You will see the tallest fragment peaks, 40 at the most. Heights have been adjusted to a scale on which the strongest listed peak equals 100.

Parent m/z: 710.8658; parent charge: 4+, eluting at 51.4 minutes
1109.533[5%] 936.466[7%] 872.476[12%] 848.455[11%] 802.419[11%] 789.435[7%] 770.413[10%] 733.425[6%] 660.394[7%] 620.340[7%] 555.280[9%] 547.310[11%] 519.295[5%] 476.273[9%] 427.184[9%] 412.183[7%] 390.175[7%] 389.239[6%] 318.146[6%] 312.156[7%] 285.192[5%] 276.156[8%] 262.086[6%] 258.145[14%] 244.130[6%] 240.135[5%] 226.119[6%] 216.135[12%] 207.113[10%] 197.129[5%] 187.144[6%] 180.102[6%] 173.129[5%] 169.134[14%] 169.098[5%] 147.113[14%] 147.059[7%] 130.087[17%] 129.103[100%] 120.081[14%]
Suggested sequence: KGVSFTIDC(+71.04)SKPVDDKIM(+15.99)EIASLEK
ID confidence: fair
Neutral mass: 2839.434 Da
Assigned peaks:
120.08 Imm-F
129.10 y1-H2O
130.09 y1-NH3
147.11 y1
169.10 b2-NH3
169.13 int PV-CO
197.13 int PV
216.14 int SK
244.13 int DK
258.15 y2-H2O
262.09 int C(+71.04)S
276.16 y2
285.19 b3
312.16 int PVD
389.24 y3
427.18 int PVDD
476.27 y4
519.30 b5
547.31 y5
555.28 b15^3+
620.34 b6
660.39 y6
733.43 b7
770.41 y14-CH4SO^2+
789.44 y7
802.42 y14^2+
848.46 b8
872.48 y8-CH4SO
936.47 y8
1109.53 b10

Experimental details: The sample under study is from Arabidopsis thaliana. Experimental condition: material: seedlings, 3 days old; strain: Col-0; genotype: pACTIN2::FLAG-eL18y transgenic; extract: anti-FLAG immunoprecipitate; method: in-gel digest, nanoLC-MS/MS Q Exactive. Proteolytic enzyme: trypsin. Fragmentation: HCD.